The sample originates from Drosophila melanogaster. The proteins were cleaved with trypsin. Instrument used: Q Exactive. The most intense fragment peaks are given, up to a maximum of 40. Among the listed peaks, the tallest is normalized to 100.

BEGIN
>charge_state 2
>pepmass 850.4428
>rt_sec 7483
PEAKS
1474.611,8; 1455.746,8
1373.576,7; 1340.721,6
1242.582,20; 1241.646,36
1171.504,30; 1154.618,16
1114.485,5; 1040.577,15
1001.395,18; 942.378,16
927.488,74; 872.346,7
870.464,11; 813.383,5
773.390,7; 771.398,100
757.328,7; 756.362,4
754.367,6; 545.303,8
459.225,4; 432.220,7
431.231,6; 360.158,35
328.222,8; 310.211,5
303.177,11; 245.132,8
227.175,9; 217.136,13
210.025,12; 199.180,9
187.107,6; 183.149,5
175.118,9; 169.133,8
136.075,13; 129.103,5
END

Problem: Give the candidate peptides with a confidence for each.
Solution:
* LMDVSNLGVPEIEQR | 0.90

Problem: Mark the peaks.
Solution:
| m/z | ion |
|---|---|
| 175.12 | y1 |
| 303.18 | y2 |
| 432.22 | y3 |
| 545.30 | y4 |
| 771.40 | y6 |
| 870.46 | y7 |
| 927.49 | y8 |
| 1040.58 | y9 |
| 1154.62 | y10 |
| 1241.65 | y11 |
| 1340.72 | y12 |
| 1455.75 | y13 |
| 245.13 | b2 |
| 360.16 | b3 |
| 459.23 | b4 |
| 773.39 | b7 |
| 754.37 | y6-NH3 |
| 756.36 | b7-NH3 |
| 813.38 | b8-NH3 |
| 217.14 | a2 |
| 431.23 | a4 |
| 187.11 | int VS |
Likely interfering peptide: LLTMAGIEDC[Carbamidomethyl]YTSAR, charge 2, m/z 850.90; its peaks: b2 227.18, b3 328.22, y6 757.33, y8 1001.40, y9 1114.49, y10 1171.50, y12 1373.58